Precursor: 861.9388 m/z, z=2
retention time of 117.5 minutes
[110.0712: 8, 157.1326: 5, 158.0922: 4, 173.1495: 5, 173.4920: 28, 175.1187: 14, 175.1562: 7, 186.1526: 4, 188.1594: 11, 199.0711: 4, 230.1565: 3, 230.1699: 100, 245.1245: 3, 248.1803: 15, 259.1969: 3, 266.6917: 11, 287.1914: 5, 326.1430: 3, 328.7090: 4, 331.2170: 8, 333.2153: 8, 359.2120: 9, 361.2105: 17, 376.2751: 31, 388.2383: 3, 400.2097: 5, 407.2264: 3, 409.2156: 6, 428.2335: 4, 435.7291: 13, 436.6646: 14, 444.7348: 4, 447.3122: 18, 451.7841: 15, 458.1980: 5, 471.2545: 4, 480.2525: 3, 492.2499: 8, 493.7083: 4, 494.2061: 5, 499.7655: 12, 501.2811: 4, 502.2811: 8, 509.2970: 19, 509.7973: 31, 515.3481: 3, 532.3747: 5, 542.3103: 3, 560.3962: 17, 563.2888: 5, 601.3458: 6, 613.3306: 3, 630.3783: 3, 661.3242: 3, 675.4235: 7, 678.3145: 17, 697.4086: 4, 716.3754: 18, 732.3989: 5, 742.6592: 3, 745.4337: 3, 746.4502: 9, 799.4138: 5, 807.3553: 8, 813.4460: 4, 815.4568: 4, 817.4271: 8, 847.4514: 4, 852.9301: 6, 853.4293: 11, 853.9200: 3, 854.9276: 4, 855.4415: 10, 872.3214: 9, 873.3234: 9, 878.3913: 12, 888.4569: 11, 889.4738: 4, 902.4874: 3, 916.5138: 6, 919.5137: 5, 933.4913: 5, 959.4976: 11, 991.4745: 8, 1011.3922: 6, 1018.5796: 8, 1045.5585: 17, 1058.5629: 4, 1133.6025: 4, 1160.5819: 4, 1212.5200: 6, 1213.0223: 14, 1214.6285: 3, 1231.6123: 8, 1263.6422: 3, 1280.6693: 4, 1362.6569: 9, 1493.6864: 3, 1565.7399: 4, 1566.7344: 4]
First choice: (tmt)-MMADEALNSGLVSR - secure, 99%
Intensity explained: 31%
Bonds covered: 9 of 13
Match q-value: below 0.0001
Residues whose order the peaks leave open: N8-L11, V12-S13
Peak labels: 158.0922 (y1-NH3), 175.1187 (y1), 230.1699 (whole tag), 245.1245 (y2-NH3), 333.2153 (a1), 361.2105 (b1), 492.2499 (b2), 563.2888 (b3), 678.3145 (b4), 732.3989 (y7), 807.3553 (b5), 852.9301 (p-H2O++), 853.4293 (p-NH3++), 878.3913 (b6), 916.5138 (y9), 991.4745 (b7), 1045.5585 (y10), 1160.5819 (y11), 1231.6123 (y12), 1362.6569 (b11)

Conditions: Biological source: Sus scrofa domesticus. Recorded for this sample: strain: Large White; material: myocardial tissue. The protease here was trypsin. Fragmentation was carried out by HCD, with Orbitrap Fusion as the instrument.